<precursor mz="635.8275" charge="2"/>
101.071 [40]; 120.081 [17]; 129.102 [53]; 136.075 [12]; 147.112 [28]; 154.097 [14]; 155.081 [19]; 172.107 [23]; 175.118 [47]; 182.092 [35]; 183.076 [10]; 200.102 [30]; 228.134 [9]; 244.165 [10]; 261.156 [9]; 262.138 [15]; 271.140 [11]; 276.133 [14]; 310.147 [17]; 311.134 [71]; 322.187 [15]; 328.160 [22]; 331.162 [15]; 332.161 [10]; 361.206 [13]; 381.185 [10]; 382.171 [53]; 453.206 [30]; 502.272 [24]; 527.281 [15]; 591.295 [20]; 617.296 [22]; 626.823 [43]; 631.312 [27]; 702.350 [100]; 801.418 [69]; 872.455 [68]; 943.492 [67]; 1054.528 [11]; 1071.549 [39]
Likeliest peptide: QAQAAVAEQAQR (0.99)
Mods: none
Molecular formula: C51H87N19O19
Calculated monoisotopic mass: 1269.6426 Da
Error: -1.7 ppm
Explained intensity: 73%
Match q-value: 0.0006
Precursor neutral mass: 1269.640 Da
Identified fragments: a1 at 101.071, a2 at 172.107, y1 at 175.118, b2-H2O at 182.092, b2-NH3 at 183.076, b2 at 200.102, int AQA at 271.140, b3-H2O at 310.147, b3-NH3 at 311.134, b3 at 328.160, b4-H2O at 381.185, b4-NH3 at 382.171, b5-NH3 at 453.206, y4 at 502.272, prec-H2O(2+) at 626.823, y5 at 631.312, y6 at 702.350, y7 at 801.418, y8 at 872.455, y9 at 943.492, y10-NH3 at 1054.528, y10 at 1071.549

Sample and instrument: Enzymatic digestion was performed using trypsin. Run on Q Exactive Plus, fragmented with HCD.